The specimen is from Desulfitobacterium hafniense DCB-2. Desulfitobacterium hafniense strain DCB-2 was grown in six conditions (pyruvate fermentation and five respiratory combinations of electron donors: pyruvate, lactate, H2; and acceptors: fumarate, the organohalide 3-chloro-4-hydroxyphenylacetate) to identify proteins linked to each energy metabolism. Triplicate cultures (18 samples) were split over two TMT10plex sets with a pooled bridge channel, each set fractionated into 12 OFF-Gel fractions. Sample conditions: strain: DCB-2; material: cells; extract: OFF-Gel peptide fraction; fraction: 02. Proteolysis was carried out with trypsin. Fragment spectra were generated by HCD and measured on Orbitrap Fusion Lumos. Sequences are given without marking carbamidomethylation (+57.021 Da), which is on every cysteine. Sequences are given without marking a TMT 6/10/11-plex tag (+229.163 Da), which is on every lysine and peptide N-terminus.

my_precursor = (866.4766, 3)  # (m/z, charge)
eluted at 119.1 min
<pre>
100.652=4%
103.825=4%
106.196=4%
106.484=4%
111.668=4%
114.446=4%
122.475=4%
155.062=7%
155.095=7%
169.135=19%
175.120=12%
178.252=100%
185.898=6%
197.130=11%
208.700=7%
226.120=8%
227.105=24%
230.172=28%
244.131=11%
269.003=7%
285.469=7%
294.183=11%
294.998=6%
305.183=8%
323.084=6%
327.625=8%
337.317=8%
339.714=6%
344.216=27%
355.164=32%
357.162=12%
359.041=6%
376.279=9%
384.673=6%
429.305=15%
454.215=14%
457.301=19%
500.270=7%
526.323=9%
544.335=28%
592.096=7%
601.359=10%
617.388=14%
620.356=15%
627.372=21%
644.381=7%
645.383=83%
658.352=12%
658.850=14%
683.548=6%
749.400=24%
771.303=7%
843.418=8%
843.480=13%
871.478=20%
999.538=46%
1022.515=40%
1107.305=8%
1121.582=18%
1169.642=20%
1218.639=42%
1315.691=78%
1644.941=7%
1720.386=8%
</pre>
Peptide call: NISTPEQLGLPPVCIEFANLR, almost certain
Chemical formula: C113[13C]4H190N29[15N]O34S
Cleavages seen: 14 of 20
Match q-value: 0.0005
From protein: Twitching motility protein (Dhaf_3527, B8FQ84)
Residues: 102-122
Peak annotations:
| m/z | ion |
|---|---|
| 645.383 | b4 |
| 1315.691 | y11 |
| 999.538 | b7 |
| 1218.639 | y10 |
| 1022.515 | y8 |
| 355.164 | internal PEQ |
| 544.335 | b3 |
| 230.172 | intact tag |
| 344.216 | b1 |
| 749.400 | y6 |
| 227.105 | internal PE |
| 627.372 | b4-H2O |
| 871.478 | b6 |
| 1169.642 | b9 |
| 457.301 | b2 |
| 169.135 | internal PV-CO |
| 1121.582 | y9 |
| 429.305 | a2 |
| 620.356 | y5 |
| 617.388 | a4 |
| 454.215 | internal PPVC |
| 658.850 | y11^2 13C |
| 843.480 | a6 |
| 357.162 | internal PVC |
| 658.352 | y11^2 |
| 175.120 | y1 |
| 197.130 | internal PV |
| 294.183 | internal PPV |
| 526.323 | b3-H2O |